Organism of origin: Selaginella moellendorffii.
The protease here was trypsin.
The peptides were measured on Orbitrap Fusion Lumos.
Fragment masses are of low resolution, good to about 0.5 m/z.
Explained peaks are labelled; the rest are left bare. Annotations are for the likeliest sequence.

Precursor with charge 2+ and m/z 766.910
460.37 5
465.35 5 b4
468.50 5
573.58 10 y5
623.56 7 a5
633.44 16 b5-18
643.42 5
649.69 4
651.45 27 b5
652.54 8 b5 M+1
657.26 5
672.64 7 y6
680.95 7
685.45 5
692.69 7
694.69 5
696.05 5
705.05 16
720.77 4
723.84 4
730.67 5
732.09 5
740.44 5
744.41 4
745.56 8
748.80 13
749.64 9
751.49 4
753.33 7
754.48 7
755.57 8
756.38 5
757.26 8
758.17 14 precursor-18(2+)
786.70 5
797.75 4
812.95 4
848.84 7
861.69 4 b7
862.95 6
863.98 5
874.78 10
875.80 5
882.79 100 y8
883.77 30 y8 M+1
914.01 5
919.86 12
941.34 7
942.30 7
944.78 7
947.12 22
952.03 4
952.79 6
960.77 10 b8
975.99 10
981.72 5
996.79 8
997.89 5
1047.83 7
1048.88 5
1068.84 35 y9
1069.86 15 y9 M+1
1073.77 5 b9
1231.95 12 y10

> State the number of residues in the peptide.
13 residues.

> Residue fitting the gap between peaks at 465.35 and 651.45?
Measured gap 186.10 versus residue mass 186.08: a match to tryptophan (W).

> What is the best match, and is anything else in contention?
{"TAEYWPLVLDVAR": "very high"}